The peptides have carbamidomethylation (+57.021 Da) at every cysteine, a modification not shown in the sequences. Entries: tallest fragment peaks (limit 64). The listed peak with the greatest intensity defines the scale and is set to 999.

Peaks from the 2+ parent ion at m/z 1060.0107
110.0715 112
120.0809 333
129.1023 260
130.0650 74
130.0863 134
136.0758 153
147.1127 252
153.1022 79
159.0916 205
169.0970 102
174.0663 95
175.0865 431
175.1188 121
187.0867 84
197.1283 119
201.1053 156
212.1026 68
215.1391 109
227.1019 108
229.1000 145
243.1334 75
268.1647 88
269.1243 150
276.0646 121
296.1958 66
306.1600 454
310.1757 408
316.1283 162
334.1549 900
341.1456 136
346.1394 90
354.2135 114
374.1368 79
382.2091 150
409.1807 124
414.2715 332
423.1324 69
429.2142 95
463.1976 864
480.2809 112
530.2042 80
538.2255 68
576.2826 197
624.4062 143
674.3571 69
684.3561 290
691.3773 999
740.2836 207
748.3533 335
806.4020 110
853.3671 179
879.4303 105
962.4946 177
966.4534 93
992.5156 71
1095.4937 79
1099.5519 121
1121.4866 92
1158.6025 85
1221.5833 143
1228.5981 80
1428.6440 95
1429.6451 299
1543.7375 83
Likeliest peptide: FWEIISDEHGVDPNGIYK
Estimated confidence: 0.99
PTMs: none
Chemical formula: C98H139N23O30
Calculated mass: 2118.0058 Da
Error: +0.5 ppm
Intensity explained: 59%
Bond coverage: 11 of 17
Order taken from the database: F1-W2, I5-D7, G10-V11, P13-N14, G15-I16
Peak labels:
y1	147.1127
y2	310.1757
y4	480.2809
y6	691.3773
y7	806.4020
y9	962.4946
y10	1099.5519
y11	1228.5981
y14	1543.7375
b2	334.1549
b3	463.1976
b4	576.2826
b12	1428.6440
y1-H2O	129.1023
y1-NH3	130.0863
y6-NH3	674.3571
a2	306.1600
PN internal	212.1026
EI-CO internal	215.1391
EI internal	243.1334
PNG internal	269.1243
WE internal	316.1283
PNGI internal	382.2091
HGVD internal	409.1807
WEI internal	429.2142
imm(H)	110.0715
imm(F)	120.0809
imm(Y)	136.0758
imm(W)	159.0916

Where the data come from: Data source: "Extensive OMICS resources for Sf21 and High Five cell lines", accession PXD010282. The study covers Spodoptera frugiperda and Trichoplusia ni. Experimental condition: strain: Sf21; material: cells; extract: tryptic peptides, high pH reversed-phase prefractionated; method: MaxQuant Andromeda peak list, HCD FTMS. The digesting enzyme was trypsin. Multiply charged fragments may be listed at their singly charged m/z, since the data were charge-deconvoluted.